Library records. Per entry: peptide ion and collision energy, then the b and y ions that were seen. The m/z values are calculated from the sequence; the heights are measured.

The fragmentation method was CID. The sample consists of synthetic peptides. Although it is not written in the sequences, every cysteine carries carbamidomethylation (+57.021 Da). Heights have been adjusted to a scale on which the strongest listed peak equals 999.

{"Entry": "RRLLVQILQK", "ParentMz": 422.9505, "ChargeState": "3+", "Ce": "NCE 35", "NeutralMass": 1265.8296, "MZ": [147.113, 213.650, 275.171, 319.727, 364.737, 383.756, 388.255, 426.294, 440.298, 496.840, 501.340, 539.378, 560.869, 629.398, 766.505], "int": [60, 20, 20, 10, 10, 310, 30, 160, 559, 999, 30, 40, 859, 10, 10], "ann": ["y1", "b3 2+", "y2", "b5 2+", "y6 2+", "b6 2+", "y3", "b3", "b7 2+", "b8 2+", "y4", "b4", "b9 2+", "y5", "b6"]}

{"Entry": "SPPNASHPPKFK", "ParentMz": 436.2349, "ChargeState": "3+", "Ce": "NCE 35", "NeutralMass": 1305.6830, "MZ": [185.092, 308.694, 513.280, 554.257, 561.806, 616.382], "int": [60, 30, 30, 20, 999, 20], "ann": ["b2", "y5 2+", "y9 2+", "b6", "y10 2+", "y5"]}

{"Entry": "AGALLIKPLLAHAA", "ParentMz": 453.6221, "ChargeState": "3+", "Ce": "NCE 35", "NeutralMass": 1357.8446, "MZ": [129.066, 185.098, 200.103, 298.151, 313.187, 334.229, 346.708, 369.188, 382.755, 410.756, 426.271, 439.297, 467.298, 482.272, 495.839, 523.840, 539.355, 580.382, 595.356, 599.887, 615.900, 644.411, 667.450, 692.409], "int": [20, 120, 130, 20, 190, 130, 420, 70, 50, 410, 440, 100, 480, 90, 10, 999, 250, 769, 80, 20, 390, 320, 80, 390], "ann": ["b2", "y4 2+", "b3", "y3", "b4", "b7 2+", "y7 2+", "y4", "b8 2+", "y8 2+", "b5", "b9 2+", "y9 2+", "y5", "b10 2+", "y10 2+", "b6", "y11 2+", "y6", "b12 2+", "y12 2+", "y13 2+", "b7", "y7"]}

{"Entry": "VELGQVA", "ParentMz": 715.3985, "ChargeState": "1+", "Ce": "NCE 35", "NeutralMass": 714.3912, "MZ": [317.182, 342.202, 374.203, 399.224, 487.287, 527.282, 626.351], "int": [20, 30, 20, 20, 230, 290, 999], "ann": ["y3", "b3", "y4", "b4", "y5", "b5", "b6"]}

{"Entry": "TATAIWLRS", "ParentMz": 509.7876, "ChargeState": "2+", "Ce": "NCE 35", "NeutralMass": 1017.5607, "MZ": [173.092, 262.151, 274.140, 345.177, 375.235, 423.745, 457.266, 458.261, 459.264, 561.314, 644.340, 674.398, 745.436, 757.424, 846.483, 913.525], "int": [67, 120, 40, 80, 133, 133, 999, 666, 67, 613, 80, 240, 133, 93, 280, 67], "ann": ["b2", "y2", "b3", "b4", "y3", "y7 2+", "b8 2+", "b5", "y8 2+", "y4", "b6", "y5", "y6", "b7", "y7", "b8"]}

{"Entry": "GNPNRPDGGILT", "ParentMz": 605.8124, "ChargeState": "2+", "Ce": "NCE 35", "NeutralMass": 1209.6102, "MZ": [233.150, 489.741, 520.280, 539.268, 546.283, 575.304, 672.356, 751.348, 808.370, 828.457, 865.391, 978.475, 1039.553, 1091.559], "int": [60, 100, 679, 90, 999, 20, 60, 30, 10, 10, 10, 200, 50, 10], "ann": ["y2", "b10 2+", "y10 2+", "b5", "b11 2+", "y6", "y7", "b7", "b8", "y8", "b9", "b10", "y10", "b11"]}

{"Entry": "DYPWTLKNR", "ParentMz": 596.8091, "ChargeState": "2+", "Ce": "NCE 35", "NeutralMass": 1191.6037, "MZ": [279.098, 289.162, 409.238, 417.257, 457.764, 530.341, 539.296, 631.389, 817.468, 914.521], "int": [20, 20, 30, 30, 999, 90, 599, 120, 60, 110], "ann": ["b2", "y2", "y6 2+", "y3", "y7 2+", "y4", "y8 2+", "y5", "y6", "y7"]}

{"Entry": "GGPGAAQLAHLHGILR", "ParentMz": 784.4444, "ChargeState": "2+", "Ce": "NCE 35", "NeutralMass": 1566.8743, "MZ": [269.124, 288.203, 340.162, 401.287, 411.199, 430.722, 458.309, 515.319, 539.257, 555.794, 579.349, 584.305, 595.367, 614.867, 640.847, 650.386, 652.341, 678.897, 697.389, 708.452, 723.378, 727.423, 755.934, 845.510, 860.437, 916.548, 973.521, 1029.632, 1110.580, 1157.690, 1167.602, 1228.727, 1280.686, 1299.764, 1356.786, 1393.770], "int": [30, 70, 70, 40, 120, 10, 430, 10, 70, 20, 50, 20, 859, 290, 40, 90, 150, 60, 40, 599, 150, 849, 90, 989, 390, 999, 589, 579, 440, 330, 70, 310, 150, 30, 70, 200], "ann": ["b4", "y2", "b5", "y3", "b6", "b10 2+", "y4", "y9 2+", "b7", "b12 2+", "y10 2+", "b13 2+", "y5", "y11 2+", "b14 2+", "y12 2+", "b8", "y13 2+", "b15 2+", "y6", "b9", "y14 2+", "y15 2+", "y7", "b10", "y8", "b11", "y9", "b12", "y10", "b13", "y11", "b14", "y12", "y13", "b15"]}

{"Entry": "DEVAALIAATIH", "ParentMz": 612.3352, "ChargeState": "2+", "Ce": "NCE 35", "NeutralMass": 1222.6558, "MZ": [245.077, 269.161, 313.187, 344.145, 369.729, 370.208, 405.248, 415.182, 440.766, 441.246, 486.219, 490.300, 512.283, 554.822, 599.304, 625.367, 712.388, 738.451, 783.425, 809.488, 854.462, 880.525, 955.509, 979.594, 1068.594], "int": [110, 80, 20, 130, 30, 480, 10, 100, 40, 929, 160, 60, 569, 90, 400, 450, 500, 320, 999, 220, 599, 280, 80, 80, 50], "ann": ["b2", "y2", "y6 2+", "b3", "y7 2+", "y3", "y8 2+", "b4", "y9 2+", "y4", "b5", "y10 2+", "y5", "y11 2+", "b6", "y6", "b7", "y7", "b8", "y8", "b9", "y9", "b10", "y10", "b11"]}